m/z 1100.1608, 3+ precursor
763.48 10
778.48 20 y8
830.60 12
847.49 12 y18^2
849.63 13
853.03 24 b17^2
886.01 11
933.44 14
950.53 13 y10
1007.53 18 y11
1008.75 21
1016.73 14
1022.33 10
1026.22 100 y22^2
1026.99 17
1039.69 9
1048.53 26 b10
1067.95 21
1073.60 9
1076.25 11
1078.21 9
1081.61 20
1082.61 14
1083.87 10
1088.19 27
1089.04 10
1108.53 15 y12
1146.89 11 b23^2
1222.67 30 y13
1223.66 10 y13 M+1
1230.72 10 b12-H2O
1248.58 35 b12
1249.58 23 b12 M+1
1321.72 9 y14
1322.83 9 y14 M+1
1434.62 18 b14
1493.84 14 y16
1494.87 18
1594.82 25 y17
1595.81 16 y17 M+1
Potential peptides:
1. DTGKEESTAETVGEGNVTGDVNTGTASEGETAGK (high)
Molecular formula: C130H212N38O62
Theoretical neutral mass: 3297.4604 Da
Mass error: +0.0 ppm
Cleavages seen: 12 of 33

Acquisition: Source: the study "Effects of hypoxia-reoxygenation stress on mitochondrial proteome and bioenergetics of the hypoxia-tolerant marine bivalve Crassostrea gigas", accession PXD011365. The specimen is from Magallana gigas. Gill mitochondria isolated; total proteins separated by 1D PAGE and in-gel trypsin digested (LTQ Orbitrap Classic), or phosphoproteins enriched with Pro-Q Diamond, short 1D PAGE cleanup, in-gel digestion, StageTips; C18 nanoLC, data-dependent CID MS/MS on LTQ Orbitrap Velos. Experimental condition: material: gill mitochondria; extract: phosphoprotein-enriched mitochondrial proteins. Digestion protease: trypsin. MS/MS fragmentation: CID. Fragments were measured at unit resolution, so match them within 0.5 m/z.